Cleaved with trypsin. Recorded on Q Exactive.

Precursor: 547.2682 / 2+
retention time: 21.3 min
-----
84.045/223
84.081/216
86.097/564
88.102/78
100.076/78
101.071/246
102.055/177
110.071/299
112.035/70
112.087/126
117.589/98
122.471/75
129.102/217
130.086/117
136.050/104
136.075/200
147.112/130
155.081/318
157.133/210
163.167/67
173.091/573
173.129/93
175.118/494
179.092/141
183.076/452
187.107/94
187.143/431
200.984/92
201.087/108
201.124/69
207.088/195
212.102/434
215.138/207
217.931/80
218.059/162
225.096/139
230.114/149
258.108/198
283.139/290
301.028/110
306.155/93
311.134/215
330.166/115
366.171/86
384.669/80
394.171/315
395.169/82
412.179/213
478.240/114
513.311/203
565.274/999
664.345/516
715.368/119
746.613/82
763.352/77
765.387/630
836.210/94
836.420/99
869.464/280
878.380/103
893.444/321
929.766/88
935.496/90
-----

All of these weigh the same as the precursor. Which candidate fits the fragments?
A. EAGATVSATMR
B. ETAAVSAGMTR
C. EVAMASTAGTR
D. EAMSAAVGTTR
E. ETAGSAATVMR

The answer is A. b and y ions matched in the spectrum: 11 for A, 1 for B, 1 for C, 3 for D and 2 for E.

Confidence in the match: 0.99
Fragment matches: immonium E-H2O = 84.05; a1 = 102.06; immonium R-NH3 = 112.09; a2 = 173.09; internal TV-CO = 173.13; y1 = 175.12; b2-H2O = 183.08; internal VS = 187.11; b2 = 201.09; internal TV = 201.12; a3 = 230.11; b3 = 258.11; y5^2 = 283.14; y2 = 306.16; b4-H2O = 311.13; b5-H2O = 412.18; y4 = 478.24; y5 = 565.27; y6 = 664.35; y7 = 765.39; y8 = 836.42; y9 = 893.44